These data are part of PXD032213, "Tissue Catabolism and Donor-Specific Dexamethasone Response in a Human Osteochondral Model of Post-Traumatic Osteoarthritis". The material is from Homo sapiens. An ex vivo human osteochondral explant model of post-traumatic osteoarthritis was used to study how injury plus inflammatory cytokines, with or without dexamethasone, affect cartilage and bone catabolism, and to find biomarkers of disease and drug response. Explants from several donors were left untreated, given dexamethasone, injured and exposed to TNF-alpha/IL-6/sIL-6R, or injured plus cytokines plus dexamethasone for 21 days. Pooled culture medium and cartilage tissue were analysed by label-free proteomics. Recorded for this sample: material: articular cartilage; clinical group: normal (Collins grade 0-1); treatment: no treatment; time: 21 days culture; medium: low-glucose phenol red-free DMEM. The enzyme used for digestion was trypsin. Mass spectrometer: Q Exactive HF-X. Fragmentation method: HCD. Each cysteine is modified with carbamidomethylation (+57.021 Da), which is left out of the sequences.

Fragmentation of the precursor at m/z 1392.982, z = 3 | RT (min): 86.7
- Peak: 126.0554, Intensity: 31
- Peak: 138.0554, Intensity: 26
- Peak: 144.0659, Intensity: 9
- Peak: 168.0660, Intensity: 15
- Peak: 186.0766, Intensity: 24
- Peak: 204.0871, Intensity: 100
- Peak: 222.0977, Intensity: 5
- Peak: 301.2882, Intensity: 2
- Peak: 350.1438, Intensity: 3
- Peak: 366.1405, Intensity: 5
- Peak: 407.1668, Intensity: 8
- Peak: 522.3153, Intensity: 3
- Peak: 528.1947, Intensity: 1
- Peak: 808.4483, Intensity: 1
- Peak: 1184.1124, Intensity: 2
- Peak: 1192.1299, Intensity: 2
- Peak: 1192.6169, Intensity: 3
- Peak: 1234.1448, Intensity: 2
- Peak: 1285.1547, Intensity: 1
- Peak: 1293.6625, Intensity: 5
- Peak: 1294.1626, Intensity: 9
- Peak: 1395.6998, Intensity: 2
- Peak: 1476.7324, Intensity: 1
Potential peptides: no confident match
Precursor neutral mass: 4175.924 Da